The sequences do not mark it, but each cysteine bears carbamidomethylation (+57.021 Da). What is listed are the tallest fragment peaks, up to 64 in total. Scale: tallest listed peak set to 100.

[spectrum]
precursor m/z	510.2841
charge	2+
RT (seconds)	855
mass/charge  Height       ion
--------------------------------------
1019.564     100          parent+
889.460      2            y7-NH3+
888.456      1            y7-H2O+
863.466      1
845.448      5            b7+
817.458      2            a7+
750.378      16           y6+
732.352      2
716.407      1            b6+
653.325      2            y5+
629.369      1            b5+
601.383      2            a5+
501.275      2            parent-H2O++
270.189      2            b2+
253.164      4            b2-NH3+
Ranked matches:
1) IRPYVSER (99%)
Mods: none
Chemical formula: C45H74N14O13
Monoisotopic mass: 1018.5560 Da
Precursor error: -2.3 ppm
Intensity explained: 98%
Cleavages seen: 5 of 7
Taxon: Caulobacter vibrioides
Stretches of unproven order: I1-R2, Y4-V5

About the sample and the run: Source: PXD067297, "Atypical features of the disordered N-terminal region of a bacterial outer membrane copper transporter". Sample source (organism): Caulobacter vibrioides NA1000. Conditions of this sample: strain: NA1000; medium: PYE. Protease for the digest: trypsin. The mass spectrometer used for acquisition was timsTOF Pro.